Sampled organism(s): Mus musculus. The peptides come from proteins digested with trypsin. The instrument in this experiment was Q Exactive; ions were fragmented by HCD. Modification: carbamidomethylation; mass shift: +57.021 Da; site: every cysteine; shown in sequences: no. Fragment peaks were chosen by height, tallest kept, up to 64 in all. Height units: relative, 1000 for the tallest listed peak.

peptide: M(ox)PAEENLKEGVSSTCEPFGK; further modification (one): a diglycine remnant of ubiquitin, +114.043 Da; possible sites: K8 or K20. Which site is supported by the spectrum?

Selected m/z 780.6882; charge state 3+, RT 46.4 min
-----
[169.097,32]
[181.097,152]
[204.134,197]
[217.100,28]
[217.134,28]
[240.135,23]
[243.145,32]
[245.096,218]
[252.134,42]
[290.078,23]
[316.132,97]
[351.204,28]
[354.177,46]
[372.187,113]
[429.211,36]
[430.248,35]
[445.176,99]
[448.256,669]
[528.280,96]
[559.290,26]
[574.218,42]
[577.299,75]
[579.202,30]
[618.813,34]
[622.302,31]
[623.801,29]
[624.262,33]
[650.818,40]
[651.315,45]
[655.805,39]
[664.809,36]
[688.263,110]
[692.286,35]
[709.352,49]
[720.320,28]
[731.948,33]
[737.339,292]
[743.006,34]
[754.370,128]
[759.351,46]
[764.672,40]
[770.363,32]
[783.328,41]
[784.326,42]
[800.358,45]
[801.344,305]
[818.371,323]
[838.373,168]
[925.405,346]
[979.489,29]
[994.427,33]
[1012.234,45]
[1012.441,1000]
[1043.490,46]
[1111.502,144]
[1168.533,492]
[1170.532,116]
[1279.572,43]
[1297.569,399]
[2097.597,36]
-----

On the basis of y4 at 448.256, y9 at 1012.441 and y11 at 1168.533, the site that fits is K8, not K20. M(ox)PAEENLK(gg)EGVSSTCEPFGK, with K8 as the site.

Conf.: 0.99
Peaks accounted for:
- 169.10: PA internal
- 181.10: b2-CH4SO
- 204.13: y2
- 217.10: a2
- 245.10: b2
- 252.13: b3-CH4SO
- 316.13: b3
- 351.20: y3
- 354.18: K(gg)E-H2O internal
- 372.19: K(gg)E internal
- 429.21: K(gg)EG internal
- 430.25: y4-H2O
- 445.18: b4
- 448.26: y4
- 528.28: K(gg)EGV internal
- 559.29: y5-H2O
- 574.22: b5
- 577.30: y5
- 624.26: b6-CH4SO
- 655.81: b11-H2O++
- 664.81: b11++
- 688.26: b6
- 737.34: y6
- 759.35: parent-CH4SO+++
- 770.36: y13++
- 783.33: b7-H2O
- 784.33: b7-NH3
- 801.34: b7
- 838.37: y7
- 925.41: y8
- 979.49: b8-CH4SO
- 994.43: y9-H2O
- 1012.44: y9
- 1043.49: b8
- 1111.50: y10
- 1168.53: y11
- 1170.53: parent++
- 1279.57: y12-H2O
- 1297.57: y12